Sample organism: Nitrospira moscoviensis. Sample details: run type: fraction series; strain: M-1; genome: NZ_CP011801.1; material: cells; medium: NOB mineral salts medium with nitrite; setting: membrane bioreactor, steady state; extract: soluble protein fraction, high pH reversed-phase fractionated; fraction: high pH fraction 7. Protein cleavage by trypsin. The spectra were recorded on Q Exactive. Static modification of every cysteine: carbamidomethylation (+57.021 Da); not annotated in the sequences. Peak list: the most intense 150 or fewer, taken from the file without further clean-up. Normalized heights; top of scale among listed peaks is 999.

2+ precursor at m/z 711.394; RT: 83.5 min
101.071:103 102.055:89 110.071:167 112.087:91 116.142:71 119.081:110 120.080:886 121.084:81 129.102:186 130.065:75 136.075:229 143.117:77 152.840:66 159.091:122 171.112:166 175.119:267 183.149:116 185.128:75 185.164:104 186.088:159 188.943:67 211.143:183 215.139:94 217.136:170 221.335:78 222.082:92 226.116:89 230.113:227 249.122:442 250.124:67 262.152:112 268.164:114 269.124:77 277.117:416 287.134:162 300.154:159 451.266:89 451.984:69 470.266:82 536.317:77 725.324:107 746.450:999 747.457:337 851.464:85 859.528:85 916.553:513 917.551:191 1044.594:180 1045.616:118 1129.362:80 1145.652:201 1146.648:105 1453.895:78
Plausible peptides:
1) FETQGLPIFLTR [strong]
Formula: C67H104N16O18
Backbone bonds with an ion: 7 of 11
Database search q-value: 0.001
Protein: nicotinamidase (pncA, A0A0K2GGY0)
Observed mass: 1420.773 Da
Order not shown by the fragments: F1-E2, P7-I8, F9-T11
Assigned peaks:
- 101.071: immonium Q
- 102.055: immonium E
- 112.087: immonium R-NH3
- 120.080: immonium F
- 121.084: immonium F 13C
- 143.117: internal GL-CO
- 171.112: internal GL
- 175.119: y1
- 183.149: internal LP-CO
- 211.143: internal LP
- 215.139: internal LT
- 230.113: internal TQ
- 249.122: a2
- 250.124: a2 13C
- 268.164: internal GLP
- 269.124: internal TQG-H2O
- 277.117: b2
- 287.134: internal TQG
- 536.317: y4
- 746.450: y6
- 747.457: y6 13C
- 859.528: y7
- 916.553: y8
- 917.551: y8 13C
- 1044.594: y9
- 1145.652: y10
- 1146.648: y10 13C